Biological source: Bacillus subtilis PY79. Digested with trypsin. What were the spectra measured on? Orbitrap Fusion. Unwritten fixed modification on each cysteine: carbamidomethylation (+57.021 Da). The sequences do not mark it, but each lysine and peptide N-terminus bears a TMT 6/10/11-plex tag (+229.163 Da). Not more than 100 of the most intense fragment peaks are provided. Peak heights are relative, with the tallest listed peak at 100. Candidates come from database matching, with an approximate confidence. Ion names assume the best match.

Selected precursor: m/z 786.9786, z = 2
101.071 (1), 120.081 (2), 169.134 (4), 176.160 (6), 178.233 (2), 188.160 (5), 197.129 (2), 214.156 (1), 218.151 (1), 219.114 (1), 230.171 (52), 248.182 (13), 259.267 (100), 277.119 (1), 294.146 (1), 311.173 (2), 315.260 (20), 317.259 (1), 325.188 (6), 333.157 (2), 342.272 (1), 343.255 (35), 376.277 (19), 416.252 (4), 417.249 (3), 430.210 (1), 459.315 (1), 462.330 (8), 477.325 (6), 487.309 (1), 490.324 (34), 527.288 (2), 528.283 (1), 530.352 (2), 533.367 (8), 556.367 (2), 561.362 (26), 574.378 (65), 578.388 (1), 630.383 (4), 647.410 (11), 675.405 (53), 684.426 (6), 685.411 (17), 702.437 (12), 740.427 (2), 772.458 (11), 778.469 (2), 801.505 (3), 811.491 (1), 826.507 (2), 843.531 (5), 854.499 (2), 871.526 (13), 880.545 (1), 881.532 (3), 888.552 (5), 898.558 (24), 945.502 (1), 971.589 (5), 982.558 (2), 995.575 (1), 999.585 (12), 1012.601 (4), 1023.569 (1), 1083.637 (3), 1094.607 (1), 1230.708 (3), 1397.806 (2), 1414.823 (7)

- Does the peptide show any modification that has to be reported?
  None to report.

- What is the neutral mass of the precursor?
  Mass (neutral) 1571.943 Da, computed as (m/z − 1.00728) × 2.

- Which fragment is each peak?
  y1 at 376.277, y2 at 477.325, y3 at 574.378, y4 at 702.437, y5 at 801.505, y6 at 898.558, y7 at 1012.601, y8 at 1083.637, y9 at 1230.708, b1 at 343.255, b2 at 490.324, b3 at 561.362, b4 at 675.405, b5 at 772.458, b6 at 871.526, b7 at 999.585, y2-H2O at 459.315, y3-H2O at 556.367, y4-H2O at 684.426, y4-NH3 at 685.411, y6-H2O at 880.545, y6-NH3 at 881.532, y7-NH3 at 995.575, b6-NH3 at 854.499, b7-NH3 at 982.558, a1 at 315.260, a2 at 462.330, a3 at 533.367, a4 at 647.410, a6 at 843.531, a7 at 971.589, p-NH3²⁺ at 778.469, internal PV-CO at 169.134, internal PV at 197.129, internal FA at 219.114, internal NPV at 311.173, internal PVQ at 325.188, internal FAN at 333.157, internal FANP at 430.210, imm. Q at 101.071, imm. F at 120.081, whole tag at 230.171

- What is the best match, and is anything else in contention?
  LFANPVQPTK
Estimated probability: 0.99

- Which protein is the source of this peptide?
  Histidine--tRNA ligase (hisS, O32039), residues 95 to 104.